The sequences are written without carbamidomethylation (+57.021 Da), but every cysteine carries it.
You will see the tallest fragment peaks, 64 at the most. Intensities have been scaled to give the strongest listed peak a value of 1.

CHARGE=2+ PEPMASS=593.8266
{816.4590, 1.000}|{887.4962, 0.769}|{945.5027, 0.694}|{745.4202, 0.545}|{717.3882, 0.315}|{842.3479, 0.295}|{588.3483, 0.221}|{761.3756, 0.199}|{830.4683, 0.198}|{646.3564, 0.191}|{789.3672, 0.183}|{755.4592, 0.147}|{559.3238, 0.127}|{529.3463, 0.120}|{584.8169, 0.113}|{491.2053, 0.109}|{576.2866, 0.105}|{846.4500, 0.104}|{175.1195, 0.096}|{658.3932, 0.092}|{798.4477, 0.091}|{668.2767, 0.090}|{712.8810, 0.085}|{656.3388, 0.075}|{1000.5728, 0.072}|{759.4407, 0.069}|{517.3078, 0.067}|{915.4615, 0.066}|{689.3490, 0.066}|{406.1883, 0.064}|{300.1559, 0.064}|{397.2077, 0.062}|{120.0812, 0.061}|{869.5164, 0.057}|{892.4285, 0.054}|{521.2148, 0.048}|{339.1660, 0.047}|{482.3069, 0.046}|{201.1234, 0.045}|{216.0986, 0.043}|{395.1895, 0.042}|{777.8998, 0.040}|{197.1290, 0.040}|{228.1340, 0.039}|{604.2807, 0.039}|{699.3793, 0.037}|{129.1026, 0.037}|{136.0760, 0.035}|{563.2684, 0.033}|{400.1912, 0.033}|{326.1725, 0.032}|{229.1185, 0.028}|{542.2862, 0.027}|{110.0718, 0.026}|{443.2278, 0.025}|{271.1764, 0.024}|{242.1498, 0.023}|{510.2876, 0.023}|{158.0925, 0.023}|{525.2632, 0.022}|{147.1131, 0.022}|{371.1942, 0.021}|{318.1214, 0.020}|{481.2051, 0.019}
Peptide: ADLAASELLQR
Match confidence: 99%
Molecular formula: C50H87N15O18
Bonds covered: 7 of 10
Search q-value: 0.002
Organism: Toxoplasma gondii
Order not shown by the fragments: A1-D2, L8-Q10
Interpreted peaks: 175.1195 = y1, 529.3463 = y4, 658.3932 = y5, 745.4202 = y6, 816.4590 = y7, 887.4962 = y8, 1000.5728 = y9, 300.1559 = b3, 371.1942 = b4, 158.0925 = y1-NH3, 798.4477 = y7-H2O, 584.8169 = parent-H2O²⁺

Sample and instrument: Species listed for the study: Homo sapiens and Toxoplasma gondii RH. The sample: strain: RH AP2XII-1 mAID / AP2XI-2 mAID; material: infected human foreskin fibroblast cells; genotype: AP2XII-1 and AP2XI-2 conditional double knockdown (auxin-inducible degron); treatment: indole-3-acetic acid (AP2 depletion); time: 48 h; medium: DMEM with 10% fetal bovine serum. The digestion used trypsin. The spectra were recorded on Q Exactive HF.